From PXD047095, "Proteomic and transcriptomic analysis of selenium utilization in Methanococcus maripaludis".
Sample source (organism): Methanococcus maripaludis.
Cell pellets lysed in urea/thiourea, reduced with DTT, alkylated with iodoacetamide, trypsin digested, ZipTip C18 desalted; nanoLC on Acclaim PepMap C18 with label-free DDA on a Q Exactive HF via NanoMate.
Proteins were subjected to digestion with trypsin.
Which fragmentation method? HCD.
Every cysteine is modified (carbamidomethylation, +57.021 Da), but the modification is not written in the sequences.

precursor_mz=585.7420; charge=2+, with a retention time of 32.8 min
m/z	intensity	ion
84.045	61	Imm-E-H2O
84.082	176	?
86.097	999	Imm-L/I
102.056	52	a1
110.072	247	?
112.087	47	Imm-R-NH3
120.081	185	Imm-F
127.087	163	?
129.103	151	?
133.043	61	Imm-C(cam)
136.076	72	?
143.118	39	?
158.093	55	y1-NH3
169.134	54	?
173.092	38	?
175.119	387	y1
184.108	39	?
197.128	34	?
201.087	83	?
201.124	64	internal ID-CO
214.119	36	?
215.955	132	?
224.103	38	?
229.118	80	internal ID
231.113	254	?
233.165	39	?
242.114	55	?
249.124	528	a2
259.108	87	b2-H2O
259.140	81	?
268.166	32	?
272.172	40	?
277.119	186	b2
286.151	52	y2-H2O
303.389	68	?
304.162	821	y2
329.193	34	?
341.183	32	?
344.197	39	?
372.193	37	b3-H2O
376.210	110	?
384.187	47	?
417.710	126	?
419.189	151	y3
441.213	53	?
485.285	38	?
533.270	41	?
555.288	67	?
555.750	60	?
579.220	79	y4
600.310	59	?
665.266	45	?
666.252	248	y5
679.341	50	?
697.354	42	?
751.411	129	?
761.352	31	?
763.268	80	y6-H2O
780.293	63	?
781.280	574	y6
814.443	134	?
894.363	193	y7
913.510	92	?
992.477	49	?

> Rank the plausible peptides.
EFIDSCN(+0.98)ER, very strong

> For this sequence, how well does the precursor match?
m/z calculated: 585.7402. Resulting error: +3.0 ppm.

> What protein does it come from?
Fibrillarin-like rRNA/tRNA 2'-O-methyltransferase (flpA, Q6LZM7), residues 113 to 121.

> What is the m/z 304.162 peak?
Assignment for m/z 304.162: y2, i.e. the last 2 residues (ER), charge 1+.